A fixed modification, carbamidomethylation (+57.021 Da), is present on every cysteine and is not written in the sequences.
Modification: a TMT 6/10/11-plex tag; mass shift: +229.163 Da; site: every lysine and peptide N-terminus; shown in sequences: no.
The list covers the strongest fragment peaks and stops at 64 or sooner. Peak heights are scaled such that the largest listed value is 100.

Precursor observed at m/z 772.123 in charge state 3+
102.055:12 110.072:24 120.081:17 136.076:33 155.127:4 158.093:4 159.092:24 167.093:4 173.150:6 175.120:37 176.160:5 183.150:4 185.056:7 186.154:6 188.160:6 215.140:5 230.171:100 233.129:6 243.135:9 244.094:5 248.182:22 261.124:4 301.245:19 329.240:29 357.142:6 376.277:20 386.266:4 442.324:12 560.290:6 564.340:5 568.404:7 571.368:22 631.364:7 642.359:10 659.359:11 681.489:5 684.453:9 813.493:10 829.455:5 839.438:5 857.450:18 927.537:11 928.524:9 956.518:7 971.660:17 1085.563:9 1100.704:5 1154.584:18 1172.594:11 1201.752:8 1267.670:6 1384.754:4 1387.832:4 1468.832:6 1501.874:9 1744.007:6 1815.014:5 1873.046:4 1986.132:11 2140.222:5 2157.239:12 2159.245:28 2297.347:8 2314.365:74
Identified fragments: 175.120: y1 +R; 971.660: y7; 1100.704: y8 +E; 1201.752: y9 +T; 1387.832: y10 +W; 1501.874: y11 +N; 1744.007: y13 +LE; 1873.046: y14 +E; 1986.132: y15 +I; 329.240: b1 +V; 442.324: b2 +I; 571.368: b3 +E; 684.453: b4 +L; 813.493: b5 +E; 927.537: b6 +N; 1815.014: b12; 158.093: y1-NH3; 301.245: a1; 2314.365: p; 102.055: Imm-E; 159.092: Imm-W; 230.171: tag ion
Plausible peptides:
1. VIELENWTEGKGLIVR (99%)
Mods: only the fixed ones; Calculated mass: 2313.3462 Da; Bonds covered: 11 of 15

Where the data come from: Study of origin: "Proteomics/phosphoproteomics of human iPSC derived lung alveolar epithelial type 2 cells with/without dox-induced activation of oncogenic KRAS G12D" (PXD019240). The sample originates from Homo sapiens. Peptides were produced with trypsin as the protease. The measurements were made on Q Exactive HF-X. The software merged each recognised isotope cluster into one peak at charge 1.